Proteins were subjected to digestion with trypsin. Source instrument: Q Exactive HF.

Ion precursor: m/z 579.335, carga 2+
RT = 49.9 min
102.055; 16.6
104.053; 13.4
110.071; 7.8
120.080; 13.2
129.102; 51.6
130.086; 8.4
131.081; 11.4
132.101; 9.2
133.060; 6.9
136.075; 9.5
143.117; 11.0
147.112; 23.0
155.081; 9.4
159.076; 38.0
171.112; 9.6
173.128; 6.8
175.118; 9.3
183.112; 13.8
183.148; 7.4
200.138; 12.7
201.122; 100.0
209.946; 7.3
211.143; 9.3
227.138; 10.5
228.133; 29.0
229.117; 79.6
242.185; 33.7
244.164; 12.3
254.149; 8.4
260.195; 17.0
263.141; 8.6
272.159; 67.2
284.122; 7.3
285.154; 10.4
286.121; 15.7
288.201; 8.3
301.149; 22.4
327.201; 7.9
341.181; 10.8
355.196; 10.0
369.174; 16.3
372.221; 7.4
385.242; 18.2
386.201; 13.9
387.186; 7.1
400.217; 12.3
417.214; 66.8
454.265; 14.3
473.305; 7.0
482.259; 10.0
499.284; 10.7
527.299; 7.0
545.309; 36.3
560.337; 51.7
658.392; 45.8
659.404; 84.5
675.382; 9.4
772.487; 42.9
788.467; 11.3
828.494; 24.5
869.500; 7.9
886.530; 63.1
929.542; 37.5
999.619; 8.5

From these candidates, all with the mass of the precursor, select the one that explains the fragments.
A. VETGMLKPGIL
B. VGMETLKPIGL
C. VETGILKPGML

C.

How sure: near certain
Annotation: 132.101 = y1 +L | 263.141 = y2 +M | 417.214 = y4 +PG | 545.309 = y5 +K | 658.392 = y6 +L | 828.494 = y8 +GI | 929.542 = y9 +T | 229.117 = b2 +VE | 387.186 = b4 +TG | 369.174 = b4-H2O | 482.259 = b5-H2O | 201.122 = a2 | 254.149 = TGI-H2O internal | 272.159 = TGI internal | 286.121 = PGM internal | 385.242 = TGIL internal | 102.055 = immonium E | 104.053 = immonium M